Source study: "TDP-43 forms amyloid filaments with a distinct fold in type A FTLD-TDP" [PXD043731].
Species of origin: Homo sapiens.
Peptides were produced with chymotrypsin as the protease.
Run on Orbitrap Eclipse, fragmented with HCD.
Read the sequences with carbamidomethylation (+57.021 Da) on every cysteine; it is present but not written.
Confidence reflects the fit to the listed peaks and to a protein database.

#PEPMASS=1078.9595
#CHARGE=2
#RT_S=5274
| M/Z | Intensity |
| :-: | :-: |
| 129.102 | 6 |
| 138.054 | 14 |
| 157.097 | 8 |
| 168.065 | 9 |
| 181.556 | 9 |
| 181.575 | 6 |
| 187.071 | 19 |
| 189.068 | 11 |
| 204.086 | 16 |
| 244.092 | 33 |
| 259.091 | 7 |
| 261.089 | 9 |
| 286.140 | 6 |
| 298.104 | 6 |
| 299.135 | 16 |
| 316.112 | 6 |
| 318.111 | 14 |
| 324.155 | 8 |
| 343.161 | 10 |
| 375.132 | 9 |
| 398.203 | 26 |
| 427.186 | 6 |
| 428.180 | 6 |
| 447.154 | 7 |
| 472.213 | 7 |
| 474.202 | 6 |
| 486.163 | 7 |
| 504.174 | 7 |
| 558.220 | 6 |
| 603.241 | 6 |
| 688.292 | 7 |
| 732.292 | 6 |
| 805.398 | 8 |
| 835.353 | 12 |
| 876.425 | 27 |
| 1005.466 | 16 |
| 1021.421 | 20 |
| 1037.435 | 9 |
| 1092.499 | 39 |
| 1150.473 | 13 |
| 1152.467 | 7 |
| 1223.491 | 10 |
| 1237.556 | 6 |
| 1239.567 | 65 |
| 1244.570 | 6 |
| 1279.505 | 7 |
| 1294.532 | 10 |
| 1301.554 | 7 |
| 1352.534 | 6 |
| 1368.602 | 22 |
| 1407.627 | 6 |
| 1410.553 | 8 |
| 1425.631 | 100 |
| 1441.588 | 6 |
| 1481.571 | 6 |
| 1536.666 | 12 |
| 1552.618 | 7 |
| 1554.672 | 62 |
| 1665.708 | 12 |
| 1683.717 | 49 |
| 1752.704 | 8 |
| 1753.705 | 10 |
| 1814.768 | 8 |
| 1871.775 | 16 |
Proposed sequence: VGEGMEEGEFSEAREDMAAL
Probability correct: 99%
Mods: none; Formula: C88H137N23O36S2; Intensity explained: 69%; Backbone bonds with an ion: 13 of 19; Precursor neutral mass: 2155.904 Da
Ion assignments: 129.102 is a2, 157.097 is b2, 187.071 is GE internal, 189.068 is GM internal, 244.092 is GEG internal, 259.091 is EE internal, 261.089 is ME internal, 286.140 is b3, 298.104 is EEG-H2O internal, 316.112 is EEG internal, 318.111 is EGM internal, 343.161 is b4, 375.132 is GEGM internal, 447.154 is EGME internal, 472.213 is ARED internal, 474.202 is b5, 603.241 is b6, 732.292 is b7, 876.425 is y8, 1005.466 is y9, 1092.499 is y10, 1239.567 is y11, 1352.534 is b13, 1368.602 is y12, 1407.627 is y13-H2O, 1425.631 is y13, 1536.666 is y14-H2O, 1554.672 is y14, 1665.708 is y15-H2O, 1683.717 is y15, 1752.704 is b16, 1753.705 is b16 isotope, 1814.768 is y16, 1871.775 is y17